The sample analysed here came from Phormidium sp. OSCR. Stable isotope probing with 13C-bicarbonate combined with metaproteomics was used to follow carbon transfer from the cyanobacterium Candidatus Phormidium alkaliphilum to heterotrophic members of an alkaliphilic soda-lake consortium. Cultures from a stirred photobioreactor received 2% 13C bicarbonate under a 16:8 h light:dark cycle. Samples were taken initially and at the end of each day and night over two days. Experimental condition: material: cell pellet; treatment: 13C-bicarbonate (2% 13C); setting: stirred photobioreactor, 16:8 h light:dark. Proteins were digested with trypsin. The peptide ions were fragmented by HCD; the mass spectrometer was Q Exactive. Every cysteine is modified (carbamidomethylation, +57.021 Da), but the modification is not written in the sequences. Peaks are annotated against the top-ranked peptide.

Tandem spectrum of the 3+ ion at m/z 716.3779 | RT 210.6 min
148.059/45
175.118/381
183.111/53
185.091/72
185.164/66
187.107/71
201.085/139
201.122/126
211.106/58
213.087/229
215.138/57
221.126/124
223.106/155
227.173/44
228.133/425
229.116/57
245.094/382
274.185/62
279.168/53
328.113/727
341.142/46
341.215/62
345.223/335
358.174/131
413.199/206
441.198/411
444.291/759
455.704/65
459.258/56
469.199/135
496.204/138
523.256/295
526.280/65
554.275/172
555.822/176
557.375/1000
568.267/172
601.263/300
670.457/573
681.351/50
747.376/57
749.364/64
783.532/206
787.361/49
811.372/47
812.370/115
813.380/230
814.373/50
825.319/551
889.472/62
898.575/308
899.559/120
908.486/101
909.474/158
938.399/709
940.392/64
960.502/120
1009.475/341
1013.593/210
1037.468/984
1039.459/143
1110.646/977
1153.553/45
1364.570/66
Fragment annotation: 175.12 [y1 +R] | 274.19 [y2 +V] | 444.29 [y4 +GL] | 557.38 [y5 +L] | 670.46 [y6 +I] | 783.53 [y7 +L] | 898.58 [y8 +D] | 1013.59 [y9 +D] | 1110.65 [y10 +P] | 555.82 [y10^2+] | 825.32 [b7] | 938.40 [b8 +L] | 1037.47 [b9 +V] | 1364.57 [b12 +PDD] | 787.36 [b14-NH3^2+] | 223.11 [a2] | 1009.48 [a9] | 185.09 [int. PD-CO] | 201.12 [int. DL-CO] | 213.09 [int. PD] | 227.17 [int. LI] | 229.12 [int. DL] | 328.11 [int. PDD] | 441.20 [int. PDDL]
Candidate: SYMDRGDLVPDDLILGLVR [0.99]
Mods: none
Elemental formula: C94H155N25O30S
Share of listed intensity explained: 64%
Backbone bonds with an ion: 11 of 18
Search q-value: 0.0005
Specificity: one end was not made by the enzyme
Order not fixed by the main ion series: S1-D7, G16-L17